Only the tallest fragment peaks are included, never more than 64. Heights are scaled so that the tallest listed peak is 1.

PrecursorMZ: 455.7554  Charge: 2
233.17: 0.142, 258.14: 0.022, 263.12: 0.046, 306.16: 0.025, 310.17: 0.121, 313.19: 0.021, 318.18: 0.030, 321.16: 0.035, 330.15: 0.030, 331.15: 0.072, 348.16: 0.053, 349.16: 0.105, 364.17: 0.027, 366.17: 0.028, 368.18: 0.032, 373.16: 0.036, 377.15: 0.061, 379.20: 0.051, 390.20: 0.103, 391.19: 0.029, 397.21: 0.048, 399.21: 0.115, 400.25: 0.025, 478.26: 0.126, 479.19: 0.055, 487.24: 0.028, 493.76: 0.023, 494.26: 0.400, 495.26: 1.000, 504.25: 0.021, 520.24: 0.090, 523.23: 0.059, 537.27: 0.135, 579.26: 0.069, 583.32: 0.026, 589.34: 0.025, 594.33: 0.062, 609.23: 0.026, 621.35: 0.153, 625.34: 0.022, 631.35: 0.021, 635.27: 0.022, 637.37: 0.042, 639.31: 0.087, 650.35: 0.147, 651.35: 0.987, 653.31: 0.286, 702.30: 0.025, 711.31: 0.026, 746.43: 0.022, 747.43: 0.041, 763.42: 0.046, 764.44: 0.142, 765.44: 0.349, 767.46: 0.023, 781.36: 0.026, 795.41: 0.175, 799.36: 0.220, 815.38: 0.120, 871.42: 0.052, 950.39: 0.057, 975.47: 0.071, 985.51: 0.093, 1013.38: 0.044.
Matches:
* FLGVPSYK [99%]
Modified residues: none | Molecular formula: C45H67N9O11 | Calculated mass: 909.4960 Da | Mass error: +0.3 ppm | Matched intensity: 15% | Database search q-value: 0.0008 | Neutral mass: 909.496 Da | Order not fixed by the main ion series: Y7-K8
Assignments:
- 233.17: a2
- 310.17: y2
- 318.18: b3
- 379.20: y3-H2O
- 397.21: y3
- 494.26: y4
- 583.32: b6-H2O
- 650.35: y6
- 763.42: y7

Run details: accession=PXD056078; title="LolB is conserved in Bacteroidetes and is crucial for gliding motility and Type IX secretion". Species sampled: Flavobacterium johnsoniae. Proteolytic enzyme: trypsin. For these measurements the instrument was timsTOF Pro.